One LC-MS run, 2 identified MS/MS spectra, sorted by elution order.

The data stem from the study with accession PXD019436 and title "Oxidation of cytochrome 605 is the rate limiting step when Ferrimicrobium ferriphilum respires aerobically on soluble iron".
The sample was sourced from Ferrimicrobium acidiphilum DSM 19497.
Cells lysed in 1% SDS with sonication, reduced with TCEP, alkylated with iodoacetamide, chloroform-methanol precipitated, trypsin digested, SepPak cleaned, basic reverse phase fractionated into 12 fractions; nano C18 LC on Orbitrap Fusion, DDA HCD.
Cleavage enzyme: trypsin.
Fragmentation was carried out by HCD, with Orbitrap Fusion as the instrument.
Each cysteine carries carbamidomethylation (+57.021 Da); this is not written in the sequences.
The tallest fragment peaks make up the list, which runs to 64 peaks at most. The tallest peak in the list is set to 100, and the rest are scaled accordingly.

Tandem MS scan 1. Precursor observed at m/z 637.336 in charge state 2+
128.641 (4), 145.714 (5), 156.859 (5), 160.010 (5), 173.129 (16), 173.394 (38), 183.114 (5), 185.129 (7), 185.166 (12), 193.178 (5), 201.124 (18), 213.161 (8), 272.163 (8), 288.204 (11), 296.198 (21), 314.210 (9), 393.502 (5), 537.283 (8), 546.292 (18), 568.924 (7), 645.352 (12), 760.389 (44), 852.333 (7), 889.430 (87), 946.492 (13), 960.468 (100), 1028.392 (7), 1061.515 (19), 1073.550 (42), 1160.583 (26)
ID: LSLAEDVEELR
Probability: 0.99
Bonds covered: 8 of 10
Observed mass: 1272.657 Da
Fragment matches: 960.47 -> y(8); 889.43 -> y(7); 760.39 -> y(6); 1073.55 -> y(9); 1160.58 -> y(10); 296.20 -> b(3)-H2O; 546.29 -> y(4); 201.12 -> b(2); 173.13 -> a(2); 645.35 -> y(5); 288.20 -> y(2); 314.21 -> b(3); 537.28 -> y(9)^2+; 272.16 -> int SLA; 185.13 -> int LA; 183.11 -> b(2)-H2O

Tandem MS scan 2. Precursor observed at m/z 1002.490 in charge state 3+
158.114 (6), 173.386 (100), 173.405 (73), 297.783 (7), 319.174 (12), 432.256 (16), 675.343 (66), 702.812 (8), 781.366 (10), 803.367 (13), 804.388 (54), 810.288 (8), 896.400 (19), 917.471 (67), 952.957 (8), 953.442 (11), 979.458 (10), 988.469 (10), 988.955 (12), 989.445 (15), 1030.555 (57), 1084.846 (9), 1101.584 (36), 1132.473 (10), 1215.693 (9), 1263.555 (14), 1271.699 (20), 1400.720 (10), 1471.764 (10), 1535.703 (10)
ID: MVHNGIEYGMMASLAEGLAILEGADIGSR
Probability: 0.99
Bonds covered: 13 of 28
Observed mass: 3004.448 Da
Fragment matches: 917.47 -> y(9); 675.34 -> y(7); 1030.56 -> y(10); 804.39 -> y(8); 1101.58 -> y(11); 1271.70 -> y(13); 896.40 -> b(17)^2+; 432.26 -> y(4); 1263.56 -> b(11); 803.37 -> b(15)^2+; 319.17 -> y(3); 1471.76 -> y(15); 1400.72 -> y(14); 979.46 -> b(19)-H2O^2+; 988.47 -> b(19)^2+; 781.37 -> b(7); 952.96 -> b(18)^2+